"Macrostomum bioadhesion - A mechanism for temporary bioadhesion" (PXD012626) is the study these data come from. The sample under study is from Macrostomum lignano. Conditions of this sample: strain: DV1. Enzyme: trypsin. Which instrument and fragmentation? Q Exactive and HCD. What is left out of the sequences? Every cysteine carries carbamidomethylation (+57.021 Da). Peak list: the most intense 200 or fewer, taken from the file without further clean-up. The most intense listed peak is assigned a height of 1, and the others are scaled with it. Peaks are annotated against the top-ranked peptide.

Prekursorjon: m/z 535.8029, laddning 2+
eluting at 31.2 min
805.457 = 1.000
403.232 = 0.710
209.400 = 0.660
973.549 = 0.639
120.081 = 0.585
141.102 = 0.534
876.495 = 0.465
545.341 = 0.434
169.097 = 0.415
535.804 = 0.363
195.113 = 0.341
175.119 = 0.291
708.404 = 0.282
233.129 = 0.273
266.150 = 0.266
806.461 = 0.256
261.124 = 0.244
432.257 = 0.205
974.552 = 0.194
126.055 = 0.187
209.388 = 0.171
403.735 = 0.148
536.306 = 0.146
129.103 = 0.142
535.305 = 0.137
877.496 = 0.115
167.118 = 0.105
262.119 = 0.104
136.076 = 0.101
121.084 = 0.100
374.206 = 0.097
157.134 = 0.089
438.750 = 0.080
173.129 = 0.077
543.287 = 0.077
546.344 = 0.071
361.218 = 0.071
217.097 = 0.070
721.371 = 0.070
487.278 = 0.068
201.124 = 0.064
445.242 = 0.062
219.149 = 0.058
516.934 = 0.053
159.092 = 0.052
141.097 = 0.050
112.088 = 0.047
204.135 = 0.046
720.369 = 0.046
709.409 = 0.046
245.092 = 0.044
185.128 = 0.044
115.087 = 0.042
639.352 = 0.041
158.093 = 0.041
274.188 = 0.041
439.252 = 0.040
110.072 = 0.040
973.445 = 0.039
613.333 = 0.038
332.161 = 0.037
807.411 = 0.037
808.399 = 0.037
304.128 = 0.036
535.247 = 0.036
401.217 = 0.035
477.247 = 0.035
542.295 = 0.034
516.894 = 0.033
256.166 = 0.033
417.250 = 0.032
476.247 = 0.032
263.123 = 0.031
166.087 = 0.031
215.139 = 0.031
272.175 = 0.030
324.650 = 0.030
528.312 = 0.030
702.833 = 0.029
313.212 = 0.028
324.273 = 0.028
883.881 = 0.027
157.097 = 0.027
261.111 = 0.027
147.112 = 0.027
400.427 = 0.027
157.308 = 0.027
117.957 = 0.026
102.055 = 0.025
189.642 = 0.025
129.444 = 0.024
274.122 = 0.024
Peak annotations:
175.12,y1
274.19,y2
361.22,y3
432.26,y4
545.34,y5
708.40,y6
805.46,y7
403.23,y7++
876.50,y8
438.75,y8++
973.55,y9
487.28,y9++
195.11,b2
266.15,b3
639.35,b6
158.09,y1-NH3
528.31,y5-NH3
167.12,a2
535.80,prec++
141.10,int. PA-CO
157.13,int. LA-CO
169.10,int. PA
185.13,int. LA
233.13,int. PY-CO
261.12,int. PY
332.16,int. APY
374.21,int. PYL
445.24,int. APYL
542.30,int. PAPYL
613.33,int. PAPYLA
112.09,immonium R-NH3
136.08,immonium Y
403.74,y7++ M+1
439.25,y8++ M+1
536.31,prec++ M+1
546.34,y5 M+1
709.41,y6 M+1
806.46,y7 M+1
877.50,y8 M+1
974.55,y9 M+1
Peptide: PPAPYLASVR, probability 99%
PTMs: none
Elemental formula: C50H79N13O13
Monoisotopic mass: 1069.5920 Da
Mass error: -0.7 ppm
Matched intensity: 69%
Precursor neutral mass: 1069.591 Da
Specificity: one end was not made by the enzyme